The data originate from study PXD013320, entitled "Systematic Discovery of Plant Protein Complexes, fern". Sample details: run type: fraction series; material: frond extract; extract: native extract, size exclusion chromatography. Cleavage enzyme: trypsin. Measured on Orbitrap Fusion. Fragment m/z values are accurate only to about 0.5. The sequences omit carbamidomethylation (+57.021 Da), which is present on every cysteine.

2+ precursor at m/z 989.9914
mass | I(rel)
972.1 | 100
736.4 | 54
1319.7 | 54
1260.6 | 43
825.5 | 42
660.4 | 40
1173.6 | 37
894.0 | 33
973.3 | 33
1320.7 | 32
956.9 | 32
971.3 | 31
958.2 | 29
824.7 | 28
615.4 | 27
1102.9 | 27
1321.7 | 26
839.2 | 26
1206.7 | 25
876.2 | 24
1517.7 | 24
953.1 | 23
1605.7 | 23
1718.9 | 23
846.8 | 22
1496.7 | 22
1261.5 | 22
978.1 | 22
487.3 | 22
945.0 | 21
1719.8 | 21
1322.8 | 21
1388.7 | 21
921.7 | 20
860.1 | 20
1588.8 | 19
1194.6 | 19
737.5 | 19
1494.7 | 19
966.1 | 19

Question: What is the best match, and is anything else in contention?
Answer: LSNFEQSSDENLQLLNK - 99%

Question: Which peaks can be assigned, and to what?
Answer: 487.3: y4, 615.4: y5, 825.5: y7-NH3, 1173.6: y10, 1260.6: y11, 1261.5: y11 13C, 1388.7: y12, 1517.7: y13, 1588.8: b14-NH3, 1605.7: b14, 1718.9: b15, 1719.8: b15 13C

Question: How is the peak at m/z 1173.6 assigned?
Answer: m/z 1173.6 is y10: the last 10 residues (SDENLQLLNK), charge 1+.

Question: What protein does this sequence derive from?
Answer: SET domain-containing protein (KP509_24G024400, A0A8T2RVN0), residues 414 to 430.

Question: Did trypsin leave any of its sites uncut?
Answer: No, none.

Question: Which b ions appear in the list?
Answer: b14 and b15.